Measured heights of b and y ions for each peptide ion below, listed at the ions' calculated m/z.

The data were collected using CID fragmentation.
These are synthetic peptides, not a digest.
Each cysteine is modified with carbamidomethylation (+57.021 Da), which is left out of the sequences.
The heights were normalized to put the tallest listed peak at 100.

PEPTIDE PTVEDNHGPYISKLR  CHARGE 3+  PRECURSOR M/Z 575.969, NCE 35
175.119	2	y1
199.108	5	b2
252.169	2	y4++
288.203	1	y2
298.176	2	b3
397.177	6	b7++
416.298	2	y3
425.688	7	b8++
427.219	4	b4
438.769	8	y7++
467.279	21	y8++
503.330	11	y4
535.809	5	y9++
542.246	14	b5
555.746	10	b10++
592.830	22	y10++
612.288	2	b11++
616.414	6	y5
650.344	12	y11++
655.804	2	b12++
656.289	3	b6
714.865	32	y12++
719.852	9	b13++
764.399	100	y13++
776.394	6	b14++
779.477	5	y6
793.348	7	b7
814.923	61	y14++
850.369	4	b8
876.530	12	y7
933.552	10	y8
947.422	1	b9
1070.611	1	y9
1110.485	1	b10
1184.653	1	y10
1299.680	1	y11
1310.601	1	b12

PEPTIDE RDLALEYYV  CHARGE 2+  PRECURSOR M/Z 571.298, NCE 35
272.135	1	b2
281.150	7	y2
385.219	3	b3
431.227	6	b7++
444.213	4	y3
456.257	14	b4
512.759	100	b8++
573.255	1	y4
686.340	1	y5
698.383	7	b6
757.377	1	y6
861.446	19	b7
870.461	1	y7
1024.510	6	b8

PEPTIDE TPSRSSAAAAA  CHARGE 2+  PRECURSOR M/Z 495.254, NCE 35
161.092	5	y2
199.108	1	b2
232.129	2	y3
265.140	1	b5++
286.140	1	b3
303.166	2	y4
344.175	1	b7++
352.688	1	y8++
374.203	1	y5
379.693	2	b8++
396.204	1	y9++
415.212	35	b9++
442.241	72	b4
444.730	2	y10++
450.730	100	b10++
461.235	1	y6
529.273	1	b5
548.267	1	y7
616.305	2	b6
687.342	4	b7
704.369	1	y8
758.379	9	b8
791.401	1	y9
829.416	22	b9
900.453	1	b10

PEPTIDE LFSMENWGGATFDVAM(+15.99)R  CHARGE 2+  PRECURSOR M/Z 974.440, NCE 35
322.154	3	y2
348.192	4	b3
393.191	16	y3
479.232	1	b4
492.234	10	y9++
492.260	10	y4
607.287	23	y5
608.275	9	b5
613.785	1	y11++
670.806	1	y12++
722.318	8	b6
735.328	3	y13++
754.355	22	y6
800.848	5	y14++
844.364	25	y15++
855.403	42	y7
908.397	18	b7
917.898	5	y16++
926.440	13	y8
965.419	42	b8
983.461	22	y9
1022.440	7	b9
1040.483	100	y10
1093.477	11	b10
1194.525	6	b11
1226.562	25	y11
1340.605	23	y12
1341.593	25	b12
1456.620	8	b13
1469.648	8	y13
1555.689	9	b14
1600.688	1	y14
1626.726	4	b15
1687.720	5	y15
1773.761	3	b16

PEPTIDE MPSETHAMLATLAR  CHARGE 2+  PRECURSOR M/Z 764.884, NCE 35
229.101	2	b2
246.156	2	y2
316.133	3	b3
359.240	4	y3
377.663	1	b7++
388.228	1	y7++
443.183	2	b8++
445.175	7	b4
460.288	19	y4
492.276	12	y9++
531.325	30	y5
535.244	1	b10++
542.800	15	y10++
546.223	9	b5
585.768	1	b11++
607.322	19	y11++
642.310	50	b12++
644.409	36	y6
650.838	81	y12++
677.828	3	b13++
683.282	23	b6
699.364	100	y13++
754.319	22	b7
775.449	65	y7
846.487	90	y8
885.359	17	b8
983.545	81	y9
998.443	18	b9
1069.480	15	b10
1084.593	50	y10
1170.528	4	b11
1213.636	20	y11
1283.612	5	b12
1300.668	25	y12
1354.649	7	b13
1397.721	5	y13

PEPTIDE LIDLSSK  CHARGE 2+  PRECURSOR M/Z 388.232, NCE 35
147.113	1	y1
227.175	27	b2
234.145	1	y2
275.148	1	y5++
321.177	2	y3
331.690	1	y6++
342.202	3	b3
434.261	4	y4
455.286	1	b4
542.318	1	b5
549.288	100	y5
629.350	1	b6
662.372	8	y6

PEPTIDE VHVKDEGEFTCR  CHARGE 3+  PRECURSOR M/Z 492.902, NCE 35
175.119	3	y1
232.653	1	b4++
237.135	31	b2
290.166	1	b5++
292.136	5	y4++
335.150	7	y2
336.203	10	b3
354.687	1	b6++
383.198	5	b7++
385.169	2	y6++
436.197	31	y3
447.719	15	b8++
449.690	6	y7++
464.298	8	b4
507.203	2	y8++
521.254	8	b9++
571.251	15	y9++
571.777	15	b10++
579.325	4	b5
583.266	33	y4
620.785	100	y10++
651.793	3	b11++
689.314	12	y11++
708.367	3	b6
712.308	5	y5
765.389	6	b7
769.330	5	y6
894.432	5	b8
898.372	1	y7
1013.399	4	y8
1141.494	1	y9
1142.548	1	b10

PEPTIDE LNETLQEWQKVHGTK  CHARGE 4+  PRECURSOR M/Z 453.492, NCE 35
147.113	1	y1
148.085	1	y4+++
153.095	1	y3++
181.108	1	y5+++
221.624	2	y4++
223.806	1	y6+++
228.134	62	b2
248.160	1	y2
266.492	1	y7+++
271.158	1	y5++
305.182	9	y3
328.519	17	y8+++
335.206	7	y6++
357.177	16	b3
371.533	7	y9+++
399.235	13	y7++
414.219	54	y10+++
442.241	20	y4
458.225	9	b4
492.275	70	y8++
502.928	6	b12+++
541.309	10	y5
555.618	30	b14+++
556.796	80	y9++
571.309	16	b5
620.825	100	y10++
635.825	1	b10++
669.404	3	y6
677.367	43	y11++
685.359	1	b11++
699.367	4	b6
727.891	75	y12++
782.399	1	b13++
792.412	4	y13++
797.463	12	y7
828.410	3	b7
832.923	1	b14++
849.434	1	y14++
983.542	1	y8
1014.489	1	b8
1112.585	1	y9
1142.548	1	b9

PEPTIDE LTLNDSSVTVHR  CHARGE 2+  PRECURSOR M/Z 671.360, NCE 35
215.139	9	b2
312.178	57	y2
328.223	2	b3
393.217	4	y7++
411.246	32	y3
442.266	10	b4
450.730	4	y8++
507.752	36	y9++
512.294	100	y4
557.293	51	b5
564.294	91	y10++
584.304	6	b11++
611.362	37	y5
614.818	38	y11++
698.394	42	y6
731.357	6	b7
785.426	100	y7
830.425	8	b8
900.453	78	y8
931.473	2	b9
1014.496	63	y9
1030.542	4	b10
1127.580	35	y10
1167.600	27	b11
1228.628	2	y11